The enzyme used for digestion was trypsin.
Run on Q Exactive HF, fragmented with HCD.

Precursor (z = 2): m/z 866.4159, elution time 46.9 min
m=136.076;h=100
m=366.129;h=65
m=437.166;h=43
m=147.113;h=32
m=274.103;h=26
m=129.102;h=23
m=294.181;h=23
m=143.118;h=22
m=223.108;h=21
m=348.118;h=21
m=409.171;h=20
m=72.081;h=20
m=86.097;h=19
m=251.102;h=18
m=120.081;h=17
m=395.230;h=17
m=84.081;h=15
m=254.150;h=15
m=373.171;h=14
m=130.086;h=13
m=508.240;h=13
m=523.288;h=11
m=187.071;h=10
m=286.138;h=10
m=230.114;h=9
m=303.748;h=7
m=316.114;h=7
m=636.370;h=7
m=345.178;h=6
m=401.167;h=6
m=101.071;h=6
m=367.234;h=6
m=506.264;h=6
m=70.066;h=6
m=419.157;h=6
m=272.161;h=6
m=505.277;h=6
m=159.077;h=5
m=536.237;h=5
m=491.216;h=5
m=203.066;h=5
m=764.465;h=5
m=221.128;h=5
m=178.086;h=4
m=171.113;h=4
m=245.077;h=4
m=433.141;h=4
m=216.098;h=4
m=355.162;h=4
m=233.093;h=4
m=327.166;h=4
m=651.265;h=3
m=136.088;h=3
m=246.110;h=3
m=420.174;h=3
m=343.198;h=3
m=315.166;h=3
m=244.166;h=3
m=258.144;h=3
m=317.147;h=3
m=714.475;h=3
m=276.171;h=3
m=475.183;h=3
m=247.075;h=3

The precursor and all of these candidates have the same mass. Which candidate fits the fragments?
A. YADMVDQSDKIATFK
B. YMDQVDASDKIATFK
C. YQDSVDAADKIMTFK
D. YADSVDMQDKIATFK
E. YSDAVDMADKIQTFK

E, which is YSDAVDMADKIQTFK. How many b and y ions match? 3 for A, 3 for B, 3 for C, 6 for D and 11 for E.

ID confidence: 99%
Explained peaks:
72.081: Imm-V
84.081: Imm-K-NH3
86.097: Imm-L/I
101.071: Imm-Q
120.081: Imm-F
129.102: y1-H2O
130.086: y1-NH3
136.076: Imm-Y
143.118: AV-CO internal
147.113: y1
159.077: DA-CO internal
171.113: AV internal
187.071: DA internal
203.066: SD internal
223.108: a2
230.114: QT internal
233.093: b2-H2O
247.075: DM internal
251.102: b2
274.103: SDA internal
276.171: y2-H2O
286.138: DAV internal
294.181: y2
315.166: ADK internal
343.198: IQT internal
348.118: b3-H2O
366.129: b3
373.171: SDAV internal
395.230: y3
401.167: DAVD internal
409.171: a4
419.157: b4-H2O
433.141: DMAD internal
437.166: b4
505.277: y4-H2O
506.264: y4-NH3
508.240: a5
523.288: y4
536.237: b5
636.370: y5
651.265: b6
764.465: y6